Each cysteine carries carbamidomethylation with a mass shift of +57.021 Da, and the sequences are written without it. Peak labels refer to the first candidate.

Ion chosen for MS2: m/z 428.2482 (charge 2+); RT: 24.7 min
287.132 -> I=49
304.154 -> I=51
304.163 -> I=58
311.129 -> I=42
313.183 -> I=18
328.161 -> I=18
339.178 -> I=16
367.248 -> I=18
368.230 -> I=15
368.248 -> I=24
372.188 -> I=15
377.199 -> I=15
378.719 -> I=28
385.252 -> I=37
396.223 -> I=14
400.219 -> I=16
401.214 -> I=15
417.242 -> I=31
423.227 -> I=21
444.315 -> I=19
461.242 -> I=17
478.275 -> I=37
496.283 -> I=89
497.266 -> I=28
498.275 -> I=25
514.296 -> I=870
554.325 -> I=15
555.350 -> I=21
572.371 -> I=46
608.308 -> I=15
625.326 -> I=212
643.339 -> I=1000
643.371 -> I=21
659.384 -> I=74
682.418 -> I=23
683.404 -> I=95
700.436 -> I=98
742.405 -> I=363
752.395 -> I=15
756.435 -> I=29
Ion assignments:
287.132 → y2-NH3
304.163 → y2
400.219 → y3-NH3
417.242 → y3
496.283 → y4-H2O
497.266 → y4-NH3
514.296 → y4
625.326 → y5-H2O
643.339 → y5
742.405 → y6
Candidates, best first: {"LVEPLRE": 0.99}
Modified residues: none; Precursor error: -5.0 ppm; Intensity explained: 75%; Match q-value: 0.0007; Protein match: GMP synthase [glutamine-hydrolyzing] (guaA, B8GVI7); Protein positions: 367-373; Protein's organism: Caulobacter vibrioides; Observed mass: 854.482 Da; Stretches of unproven order: R6-E7

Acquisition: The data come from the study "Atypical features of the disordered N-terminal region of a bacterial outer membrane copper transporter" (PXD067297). Organism(s): Caulobacter vibrioides NA1000. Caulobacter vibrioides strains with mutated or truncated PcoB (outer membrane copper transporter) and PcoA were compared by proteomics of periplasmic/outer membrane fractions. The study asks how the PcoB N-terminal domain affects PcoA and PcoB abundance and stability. The sample: strain: NA1000; medium: PYE. Digest: trypsin. What were the spectra measured on? timsTOF Pro.